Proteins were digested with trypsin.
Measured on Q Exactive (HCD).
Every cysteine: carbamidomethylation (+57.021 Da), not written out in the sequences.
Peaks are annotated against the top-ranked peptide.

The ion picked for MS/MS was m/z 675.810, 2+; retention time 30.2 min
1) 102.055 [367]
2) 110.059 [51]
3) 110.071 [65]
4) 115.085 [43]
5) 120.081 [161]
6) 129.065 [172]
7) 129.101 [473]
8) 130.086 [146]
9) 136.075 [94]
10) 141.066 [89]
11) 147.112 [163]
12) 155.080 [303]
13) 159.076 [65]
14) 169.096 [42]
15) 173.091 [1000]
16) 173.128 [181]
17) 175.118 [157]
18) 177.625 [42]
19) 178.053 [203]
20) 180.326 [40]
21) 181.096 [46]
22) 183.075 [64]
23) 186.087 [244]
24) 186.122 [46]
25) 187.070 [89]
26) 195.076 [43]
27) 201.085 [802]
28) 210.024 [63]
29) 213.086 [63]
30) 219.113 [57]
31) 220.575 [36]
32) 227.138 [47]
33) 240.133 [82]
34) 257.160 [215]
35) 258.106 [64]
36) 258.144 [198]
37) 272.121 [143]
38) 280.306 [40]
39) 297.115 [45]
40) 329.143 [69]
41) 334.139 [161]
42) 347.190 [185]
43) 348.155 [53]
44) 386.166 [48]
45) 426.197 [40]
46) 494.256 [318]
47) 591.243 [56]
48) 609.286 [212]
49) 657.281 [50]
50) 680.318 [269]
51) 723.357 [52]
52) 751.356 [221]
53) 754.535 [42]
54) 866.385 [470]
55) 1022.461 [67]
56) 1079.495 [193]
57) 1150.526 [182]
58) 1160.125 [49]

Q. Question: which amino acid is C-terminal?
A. Lysine [K].

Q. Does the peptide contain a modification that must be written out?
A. None to report.

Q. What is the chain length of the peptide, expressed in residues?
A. Peptide length = 14 residues.

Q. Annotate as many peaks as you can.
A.
147.11  y1 +K
347.19  y3 +AE
494.26  y4 +F
609.29  y5 +D
680.32  y6 +A
751.36  y7 +A
866.39  y8 +D
1022.46  y10 +GV
1079.50  y11 +G
1150.53  y12 +A
201.09  b2 +AE
272.12  b3 +A
329.14  b4 +G
386.17  b5 +G
129.10  y1-H2O
130.09  y1-NH3
258.14  y2-H2O
183.08  b2-H2O
173.09  a2
129.07  internal AG
159.08  internal DA-CO
186.09  internal AGG
187.07  internal DA
219.11  internal FA
258.11  internal EAG
334.14  internal ADF
348.16  internal FAE
102.06  immonium E
120.08  immonium F

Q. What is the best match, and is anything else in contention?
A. AEAGGVDAADFAEK
Estimated confidence: 99%